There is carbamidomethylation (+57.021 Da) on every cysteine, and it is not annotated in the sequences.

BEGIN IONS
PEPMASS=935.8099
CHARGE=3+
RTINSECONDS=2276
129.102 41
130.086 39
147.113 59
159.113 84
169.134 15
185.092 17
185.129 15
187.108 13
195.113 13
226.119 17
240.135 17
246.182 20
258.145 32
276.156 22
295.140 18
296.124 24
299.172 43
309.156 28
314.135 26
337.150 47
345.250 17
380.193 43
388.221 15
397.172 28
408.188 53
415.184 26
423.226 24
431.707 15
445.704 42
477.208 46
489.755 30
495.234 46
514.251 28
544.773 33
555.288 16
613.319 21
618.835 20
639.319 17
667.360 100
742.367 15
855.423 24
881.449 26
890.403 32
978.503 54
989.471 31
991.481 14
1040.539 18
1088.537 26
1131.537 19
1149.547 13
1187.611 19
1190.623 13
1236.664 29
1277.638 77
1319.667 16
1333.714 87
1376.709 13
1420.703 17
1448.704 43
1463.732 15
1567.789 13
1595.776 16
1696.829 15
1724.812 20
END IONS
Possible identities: {"SVPSETVVEESSAGLPPVTDENHVVVK": "90%"}
Modifications: none
Precursor mass error: -0.0 ppm
Matched intensity: 35%
Taxon: Felis catus
Peak labels:
667.360 y12 2+
1333.714 y12
159.113 a2
147.113 y1
129.102 y1-H2O
130.086 y1-NH3
1236.664 y11
514.251 internal-PSETV
314.135 internal-PSE
415.184 internal-PSET
296.124 internal-PSE-H2O
613.319 internal-PSETVV
246.182 y2
618.835 y11 2+
1040.539 y9
345.250 y3
187.108 b2

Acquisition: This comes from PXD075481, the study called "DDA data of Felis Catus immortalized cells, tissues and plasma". The sample was sourced from Felis catus. Sample conditions: material: brain tissue; health: healthy. The enzyme used for digestion was trypsin. The spectra come from Q Exactive HF, and fragmentation was by HCD.